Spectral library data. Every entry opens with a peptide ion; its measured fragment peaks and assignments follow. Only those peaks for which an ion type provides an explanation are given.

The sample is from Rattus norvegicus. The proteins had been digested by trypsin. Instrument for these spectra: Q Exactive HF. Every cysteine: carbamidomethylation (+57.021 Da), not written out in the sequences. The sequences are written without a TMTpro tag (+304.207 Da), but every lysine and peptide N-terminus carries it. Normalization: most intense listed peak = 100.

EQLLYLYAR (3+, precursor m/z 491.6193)
136.076|58.3 (imm(Y)); 158.092|6.2 (y1-NH3); 175.119|21.5 (y1); 207.113|4.2 (internal-YA-CO); 229.129|9.2 (y2-NH3); 235.108|4.3 (internal-YA); 246.156|5.4 (y2); 249.160|20.3 (internal-LY-CO);
277.155|17.1 (internal-LY); 305.214|7.2 (tag ion); 390.239|2.1 (internal-LLY); 392.193|11.6 (y3-NH3); 406.262|4.3 (a1); 409.219|24.4 (y3); 434.257|45.3 (b1); 440.218|2.9 (internal-YLY);
505.276|2.9 (y4-NH3); 522.303|34.9 (y4); 534.321|13.2 (a2); 562.316|100.0 (b2); 647.405|17.3 (a3); 658.373|2.7 (b3-NH3); 668.340|3.5 (y5-NH3); 675.400|55.6 (b3);
685.367|81.9 (y5); 760.489|2.5 (a4); 788.484|14.0 (b4); 798.451|25.0 (y6); 911.534|2.9 (y7)
How sure: 99%

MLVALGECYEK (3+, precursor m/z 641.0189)
136.076|32.0 (imm(Y)); 305.214|9.6 (tag ion); 451.320|67.0 (y1); 549.339|37.5 (b2); 562.352|11.7 (y2-H2O); 580.363|46.9 (y2); 648.408|61.3 (b3); 719.445|100.0 (b4);
743.426|30.9 (y3); 832.528|21.1 (b5); 889.551|15.6 (b6); 903.455|12.7 (y4); 1018.594|13.5 (b7)
How sure: 99%

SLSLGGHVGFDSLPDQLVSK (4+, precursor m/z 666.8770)
110.071|13.0 (imm(H)); 185.092|4.4 (internal-PD-CO); 213.087|16.1 (internal-PD); 341.145|33.8 (internal-PDQ); 451.320|25.5 (y1); 454.230|4.6 (internal-LPDQ); 538.352|100.0 (y2); 592.362|4.4 (b3);
637.421|50.5 (y3); 750.505|9.6 (y4); 819.490|19.5 (b6); 928.554|18.0 (a7); 956.548|47.1 (b7); 1027.623|4.9 (a8); 1055.617|30.0 (b8); 1112.638|21.4 (b9);
1231.712|9.2 (a10); 1259.707|15.7 (b10); 1374.734|59.6 (b11); 1433.769|12.1 (a12); 1443.755|86.6 (b12-H2O); 1461.766|77.3 (b12); 1546.855|33.3 (a13); 1556.839|96.4 (b13-H2O);
1574.849|47.1 (b13); 1786.929|32.3 (b15); 1886.993|8.2 (a16); 1914.987|24.3 (b16); 2028.070|4.7 (b17)
How sure: 99%